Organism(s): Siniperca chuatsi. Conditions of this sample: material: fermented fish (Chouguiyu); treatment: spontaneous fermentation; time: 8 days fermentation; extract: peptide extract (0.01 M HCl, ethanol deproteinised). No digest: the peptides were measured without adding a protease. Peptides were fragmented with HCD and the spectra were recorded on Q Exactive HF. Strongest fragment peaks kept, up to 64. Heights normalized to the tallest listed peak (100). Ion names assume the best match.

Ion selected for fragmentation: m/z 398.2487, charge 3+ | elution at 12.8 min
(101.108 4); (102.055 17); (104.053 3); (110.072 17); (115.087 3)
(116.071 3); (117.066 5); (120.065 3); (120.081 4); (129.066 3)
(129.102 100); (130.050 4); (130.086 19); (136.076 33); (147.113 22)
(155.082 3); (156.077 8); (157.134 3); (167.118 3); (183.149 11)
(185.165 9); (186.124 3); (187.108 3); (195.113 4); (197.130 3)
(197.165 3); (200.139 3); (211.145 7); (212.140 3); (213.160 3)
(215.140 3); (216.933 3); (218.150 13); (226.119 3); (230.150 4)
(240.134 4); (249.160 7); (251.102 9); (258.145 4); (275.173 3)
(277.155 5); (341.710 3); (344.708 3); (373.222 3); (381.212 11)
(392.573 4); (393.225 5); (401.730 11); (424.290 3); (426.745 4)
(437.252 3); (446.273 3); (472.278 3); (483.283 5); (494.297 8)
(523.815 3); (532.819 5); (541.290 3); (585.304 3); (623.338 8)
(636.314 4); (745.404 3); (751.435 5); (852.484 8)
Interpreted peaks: 147.113 is y1 +K; 218.150 is y2 +A; 381.212 is y3 +Y; 494.297 is y4 +I; 623.338 is y5 +E; 751.435 is y6 +K; 852.484 is y7 +T; 426.745 is y7^2; 483.283 is y8^2 +L; 532.819 is y9^2 +V; 523.815 is b9^2; 129.102 is y1-H2O; 130.086 is y1-NH3; 200.139 is y2-H2O; 211.145 is b2-NH3; 424.290 is b4-H2O; 341.710 is b6-NH3^2; 101.108 is a1; 392.573 is prec-NH3^3; 472.278 is LTKE internal; 102.055 is imm. E; 136.076 is imm. Y
ID: KVLTKEIYAK - 99%
PTMs: none | Chemical formula: C56H97N13O15 | Theoretical neutral mass: 1191.7227 Da | Precursor error: +1.3 ppm | Explained intensity: 60% | Protein: creatine kinase (C7ASM1) | Position in protein: 32-41